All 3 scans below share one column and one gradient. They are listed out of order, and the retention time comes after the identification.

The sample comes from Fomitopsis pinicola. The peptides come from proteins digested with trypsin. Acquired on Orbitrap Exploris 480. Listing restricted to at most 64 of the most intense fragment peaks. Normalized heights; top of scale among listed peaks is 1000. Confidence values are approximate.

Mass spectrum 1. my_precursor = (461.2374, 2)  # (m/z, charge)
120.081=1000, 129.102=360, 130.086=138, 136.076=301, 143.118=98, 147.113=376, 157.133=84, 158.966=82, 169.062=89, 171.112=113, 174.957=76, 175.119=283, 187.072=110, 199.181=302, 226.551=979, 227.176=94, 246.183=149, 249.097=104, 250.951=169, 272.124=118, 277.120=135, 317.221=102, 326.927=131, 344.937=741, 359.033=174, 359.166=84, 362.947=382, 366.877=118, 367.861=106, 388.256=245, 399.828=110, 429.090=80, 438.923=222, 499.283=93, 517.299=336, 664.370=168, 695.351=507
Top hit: EGAFEAAVK
Reliability: near certain
Close rivals: -
Matched peaks:
- imm(F), 120.081
- y1-H2O, 129.102
- y1-NH3, 130.086
- y1, 147.113
- b2-H2O, 169.062
- b2, 187.072
- y2, 246.183
- int(EAA), 272.124
- y3, 317.221
- y4, 388.256
- y5-H2O, 499.283
- y5, 517.299
- y6, 664.370
Elution time: 27.3 minutes

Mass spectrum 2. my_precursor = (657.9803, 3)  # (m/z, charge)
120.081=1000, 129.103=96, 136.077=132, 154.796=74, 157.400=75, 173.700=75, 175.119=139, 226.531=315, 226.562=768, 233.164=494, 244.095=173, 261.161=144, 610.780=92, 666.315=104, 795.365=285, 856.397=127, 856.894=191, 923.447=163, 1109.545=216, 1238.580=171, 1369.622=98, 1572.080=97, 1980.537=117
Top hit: FLENVMEWKEEYQAR
Reliability: near certain
Close rivals: -
Matched peaks:
- imm(F), 120.081
- imm(Y), 136.077
- y1, 175.119
- a2, 233.164
- int(EN), 244.095
- b2, 261.161
- y5, 666.315
- y6, 795.365
- y13(2+), 856.397
- y13(2+) 13C, 856.894
- y8, 1109.545
- y9, 1238.580
- y10, 1369.622
Elution time: 69.6 minutes

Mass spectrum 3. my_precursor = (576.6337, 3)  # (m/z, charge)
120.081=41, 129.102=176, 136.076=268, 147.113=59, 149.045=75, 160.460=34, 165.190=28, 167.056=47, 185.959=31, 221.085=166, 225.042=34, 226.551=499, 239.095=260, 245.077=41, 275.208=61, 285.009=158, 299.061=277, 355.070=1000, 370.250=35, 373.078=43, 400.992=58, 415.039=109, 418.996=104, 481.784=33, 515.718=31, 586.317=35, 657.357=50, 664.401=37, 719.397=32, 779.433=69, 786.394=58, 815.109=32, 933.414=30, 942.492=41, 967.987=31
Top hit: KQISEAEYDEFIKK
Reliability: near certain
Close rivals: -
Matched peaks:
- b2-H2O(2+), 120.081
- y1-H2O, 129.102
- imm(Y), 136.076
- y1, 147.113
- y2, 275.208
- b3, 370.250
- b5, 586.317
- b6, 657.357
- y5, 664.401
- y6, 779.433
- b7, 786.394
- y7, 942.492
Elution time: 35.3 minutes